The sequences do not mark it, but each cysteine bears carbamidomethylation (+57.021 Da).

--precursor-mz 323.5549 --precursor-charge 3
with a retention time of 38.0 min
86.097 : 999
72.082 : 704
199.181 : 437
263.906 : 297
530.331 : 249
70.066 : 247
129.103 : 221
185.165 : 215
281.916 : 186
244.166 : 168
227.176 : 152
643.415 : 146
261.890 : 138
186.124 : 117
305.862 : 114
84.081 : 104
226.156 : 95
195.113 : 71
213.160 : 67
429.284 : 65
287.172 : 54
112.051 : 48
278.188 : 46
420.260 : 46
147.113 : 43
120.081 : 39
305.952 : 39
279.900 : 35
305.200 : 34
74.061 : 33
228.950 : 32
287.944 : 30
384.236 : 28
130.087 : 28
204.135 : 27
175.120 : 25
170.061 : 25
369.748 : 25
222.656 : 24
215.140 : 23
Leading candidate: VLLLTGKPK, probability 0.99
Modified residues: none | Molecular formula: C46H85N11O11 | Monoisotopic mass: 967.6430 Da | Precursor error: -0.1 ppm | Explained intensity: 77% | Bonds covered: 6 of 8 | Organism: Homo sapiens | Measured neutral mass: 967.643 Da | Stretches of unproven order: V1-L2, G6-K7
Peak assignments:
immonium L/I 86.097
immonium V 72.082
int LL-28 199.181
y5 530.331
immonium P 70.066
y1-18 129.103
a2 185.165
y2 244.166
int LL 227.176
y6 643.415
int GK 186.124
immonium K-17 84.081
y2-18 226.156
b2 213.160
y4 429.284
int TGK 287.172
y1 147.113
y1^2+ 74.061
y1-17 130.087
y7-18^2+ 369.748
int LT 215.140

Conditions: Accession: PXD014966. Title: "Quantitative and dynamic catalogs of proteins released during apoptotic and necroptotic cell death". Species of origin: Homo sapiens. The sample: treatment: vehicle (DMSO); time: 7 h; method: label-free. Protease: trypsin. The data were collected using HCD fragmentation.